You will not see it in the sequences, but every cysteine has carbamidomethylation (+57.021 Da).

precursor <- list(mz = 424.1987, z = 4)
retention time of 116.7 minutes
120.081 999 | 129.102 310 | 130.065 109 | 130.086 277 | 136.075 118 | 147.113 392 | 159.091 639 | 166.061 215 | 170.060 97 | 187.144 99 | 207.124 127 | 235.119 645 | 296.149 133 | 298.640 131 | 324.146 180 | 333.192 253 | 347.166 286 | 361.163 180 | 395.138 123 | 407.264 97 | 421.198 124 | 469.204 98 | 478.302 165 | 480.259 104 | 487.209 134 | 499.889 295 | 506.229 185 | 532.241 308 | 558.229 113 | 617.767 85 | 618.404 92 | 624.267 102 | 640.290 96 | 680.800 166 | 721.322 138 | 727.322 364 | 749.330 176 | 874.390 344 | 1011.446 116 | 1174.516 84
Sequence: VPHWYHFSCFWK, secure
Chemical formula: C85H104N20O16S
Theoretical neutral mass: 1692.7660 Da
Error: -0.2 ppm
Matched intensity: 80%
Bond coverage: 11 of 11
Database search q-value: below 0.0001
Fragment matches:
* 120.081 = F immonium
* 129.102 = y1-H2O
* 130.086 = y1-NH3
* 136.075 = Y immonium
* 147.113 = y1
* 159.091 = W immonium
* 207.124 = int PH-CO
* 235.119 = int PH
* 296.149 = int HW-CO
* 324.146 = int HW
* 333.192 = y2
* 395.138 = int FSC
* 421.198 = int PHW
* 480.259 = y3
* 487.209 = int HWY
* 499.889 = y10³⁺
* 506.229 = y7²⁺
* 532.241 = y11³⁺
* 624.267 = int HWYH
* 640.290 = y4
* 680.800 = y9²⁺
* 721.322 = int PHWYH
* 727.322 = y5
* 749.330 = y10²⁺
* 874.390 = y6
* 1011.446 = y7
* 1174.516 = y8

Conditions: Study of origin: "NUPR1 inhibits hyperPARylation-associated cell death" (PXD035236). Biological source: Homo sapiens. Sample conditions: strain: MiaPaCa-2; material: cell lysate immunoprecipitate; genotype: Flag-NUPR1 overexpression; treatment: glucose starvation; time: 24 h; extract: anti-Flag immunoprecipitation. Digestion protease: trypsin. The fragmentation method was HCD, and the measurements were made on Q Exactive Plus.